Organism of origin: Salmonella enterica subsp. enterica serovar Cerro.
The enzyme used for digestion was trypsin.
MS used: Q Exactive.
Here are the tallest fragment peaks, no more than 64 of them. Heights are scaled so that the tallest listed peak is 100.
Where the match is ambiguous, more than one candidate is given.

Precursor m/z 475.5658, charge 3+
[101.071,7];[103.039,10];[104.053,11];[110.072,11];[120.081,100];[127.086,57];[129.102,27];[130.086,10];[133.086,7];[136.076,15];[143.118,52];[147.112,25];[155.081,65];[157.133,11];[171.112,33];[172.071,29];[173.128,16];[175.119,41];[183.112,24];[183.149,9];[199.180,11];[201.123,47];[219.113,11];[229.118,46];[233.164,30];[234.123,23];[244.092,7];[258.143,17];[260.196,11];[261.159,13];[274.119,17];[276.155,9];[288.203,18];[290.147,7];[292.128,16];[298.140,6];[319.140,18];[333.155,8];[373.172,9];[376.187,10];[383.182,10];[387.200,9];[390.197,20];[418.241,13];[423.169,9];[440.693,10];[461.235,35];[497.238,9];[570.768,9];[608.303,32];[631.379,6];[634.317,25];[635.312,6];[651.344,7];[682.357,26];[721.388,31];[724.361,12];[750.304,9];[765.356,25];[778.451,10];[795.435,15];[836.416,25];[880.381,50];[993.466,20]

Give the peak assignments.
175.12,y1
290.15,y2
418.24,y3
634.32,y5
765.36,y6
383.18,y6 2+
880.38,y7
440.69,y7 2+
993.47,y8
497.24,y8 2+
570.77,y9 2+
171.11,b2
143.12,a2
319.14,int GNF
373.17,int EKD
376.19,int FLD
104.05,immonium M
120.08,immonium F

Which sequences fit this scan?
LGNFLDMSEKDR, 0.99

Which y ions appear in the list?
y1, y2, y3, y5, y6, y7, y8 and y9.

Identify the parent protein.
Oxidoreductase UcpA (ucpA, A0A2T9QCF6), residues 95 to 106.